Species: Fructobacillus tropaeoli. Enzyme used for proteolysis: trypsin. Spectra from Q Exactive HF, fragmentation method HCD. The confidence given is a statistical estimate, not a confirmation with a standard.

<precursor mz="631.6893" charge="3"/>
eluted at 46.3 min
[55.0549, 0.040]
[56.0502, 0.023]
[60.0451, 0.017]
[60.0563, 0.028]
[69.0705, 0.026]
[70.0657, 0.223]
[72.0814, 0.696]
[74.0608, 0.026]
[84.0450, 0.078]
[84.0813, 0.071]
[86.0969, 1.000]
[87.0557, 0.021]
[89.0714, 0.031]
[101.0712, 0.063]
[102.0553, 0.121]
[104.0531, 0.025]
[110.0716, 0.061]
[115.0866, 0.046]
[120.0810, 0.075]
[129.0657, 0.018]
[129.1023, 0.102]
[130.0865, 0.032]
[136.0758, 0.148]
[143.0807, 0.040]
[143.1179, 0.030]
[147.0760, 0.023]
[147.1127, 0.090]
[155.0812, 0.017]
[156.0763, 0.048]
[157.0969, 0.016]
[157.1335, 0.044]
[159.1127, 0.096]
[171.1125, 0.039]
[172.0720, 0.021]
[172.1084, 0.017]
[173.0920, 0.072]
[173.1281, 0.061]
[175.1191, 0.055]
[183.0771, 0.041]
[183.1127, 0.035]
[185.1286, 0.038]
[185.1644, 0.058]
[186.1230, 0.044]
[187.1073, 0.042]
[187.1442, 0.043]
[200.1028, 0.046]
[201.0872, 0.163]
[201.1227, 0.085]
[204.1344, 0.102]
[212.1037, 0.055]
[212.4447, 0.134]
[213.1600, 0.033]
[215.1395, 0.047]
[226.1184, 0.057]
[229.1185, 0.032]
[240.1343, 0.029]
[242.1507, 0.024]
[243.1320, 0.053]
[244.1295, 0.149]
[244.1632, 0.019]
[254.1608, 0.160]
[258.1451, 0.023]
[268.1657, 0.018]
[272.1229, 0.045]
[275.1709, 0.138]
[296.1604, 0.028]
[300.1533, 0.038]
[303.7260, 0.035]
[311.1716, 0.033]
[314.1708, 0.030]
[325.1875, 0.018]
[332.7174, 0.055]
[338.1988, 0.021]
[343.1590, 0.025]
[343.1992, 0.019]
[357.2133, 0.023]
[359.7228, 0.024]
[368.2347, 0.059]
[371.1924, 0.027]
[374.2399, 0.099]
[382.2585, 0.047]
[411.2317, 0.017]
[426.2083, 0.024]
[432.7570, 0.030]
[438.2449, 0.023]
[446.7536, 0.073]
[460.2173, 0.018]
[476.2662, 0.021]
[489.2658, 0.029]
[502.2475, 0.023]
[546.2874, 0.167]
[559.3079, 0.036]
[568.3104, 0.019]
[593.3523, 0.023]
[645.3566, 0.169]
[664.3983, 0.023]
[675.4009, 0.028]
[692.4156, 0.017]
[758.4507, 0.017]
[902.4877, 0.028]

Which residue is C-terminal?
It is lysine (K).

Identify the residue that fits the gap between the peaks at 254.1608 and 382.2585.
The step is 128.0977; lysine (K) has residue mass 128.0950 and matches it.

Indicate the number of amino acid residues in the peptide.
Residues: 19.

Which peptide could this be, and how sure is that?
RPKPNVAEVGSIVGDVAGK
Reliability: confident, 99%

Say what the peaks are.
60.0451 imm S
70.0657 imm P
72.0814 imm V
74.0608 y1^2+
84.0450 imm E-H2O
84.0813 imm K-NH3
86.0969 imm L/I
87.0557 imm N
101.0712 int AG-CO
102.0553 imm E
129.0657 int AG
129.1023 y1-H2O
130.0865 y1-NH3
143.1179 int VA-CO
147.1127 y1
157.0969 int VG
171.1125 int VA
173.0920 int AE-CO
173.1281 int SI-CO
183.0771 int AE-H2O
183.1127 int SI-H2O
185.1644 int IV-CO
186.1230 y2-H2O
187.1073 y2-NH3
201.0872 int AE
201.1227 int SI
204.1344 y2
212.1037 int PN
213.1600 int IV
226.1184 int VGS-H2O
229.1185 int EV
244.1295 int VGS
254.1608 b2
258.1451 y3-NH3
272.1229 int VGD
275.1709 y3
300.1533 int VAE
311.1716 int PNV
338.1988 b6-NH3^2+
343.1590 int GDVA
357.2133 y4-NH3
371.1924 int VGDV
374.2399 y4
382.2585 b3
438.2449 b8-NH3^2+
446.7536 b8^2+
489.2658 y5
546.2874 y6
559.3079 b11-H2O^2+
568.3104 b11^2+
593.3523 b5
645.3566 y7
692.4156 b6
902.4877 y10

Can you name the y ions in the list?
y1, y2, y3, y4, y5, y6, y7 and y10.

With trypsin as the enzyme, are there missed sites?
It has none.

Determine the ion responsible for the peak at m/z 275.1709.
The annotation at m/z 275.1709 is y3, which stands for the last 3 residues (AGK), charge 1+.